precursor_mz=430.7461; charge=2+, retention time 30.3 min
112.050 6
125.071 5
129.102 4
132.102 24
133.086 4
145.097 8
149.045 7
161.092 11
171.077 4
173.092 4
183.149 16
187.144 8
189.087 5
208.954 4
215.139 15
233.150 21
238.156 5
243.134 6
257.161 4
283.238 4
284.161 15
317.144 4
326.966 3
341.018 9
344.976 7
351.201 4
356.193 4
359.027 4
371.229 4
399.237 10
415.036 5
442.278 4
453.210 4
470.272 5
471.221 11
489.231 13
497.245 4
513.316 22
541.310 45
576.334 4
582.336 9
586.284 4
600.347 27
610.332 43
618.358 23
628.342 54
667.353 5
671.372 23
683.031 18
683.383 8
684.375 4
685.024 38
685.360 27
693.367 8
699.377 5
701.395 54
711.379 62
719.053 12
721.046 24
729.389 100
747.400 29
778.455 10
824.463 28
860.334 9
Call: LERAASTI
Reliability: 99%
Molecular formula: C36H65N11O13; Intensity explained: 58%; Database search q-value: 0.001; From protein: Serine palmitoyltransferase 1 (SPTLC1, O15269); Residues: 457-464; Organism: Homo sapiens
Matched peaks: 729.389 [b7], 711.379 [b7-18], 701.395 [a7], 628.342 [b6], 541.310 [b5], 610.332 [b6-18], 747.400 [y7], 600.347 [y6-18], 132.102 [y1], 618.358 [y6], 513.316 [a5], 233.150 [y2], 215.139 [a2], 161.092 [internal-ST-28], 399.237 [b3], 243.134 [b2], 189.087 [internal-ST], 470.272 [b4], 171.077 [internal-ST-18], 442.278 [a4], 356.193 [b7-18^2+]

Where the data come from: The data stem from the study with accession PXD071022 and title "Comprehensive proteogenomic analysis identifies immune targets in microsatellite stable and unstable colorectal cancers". The sample is from Homo sapiens. Digestion protocol: none (no protease). Spectrometer: Orbitrap Ascend.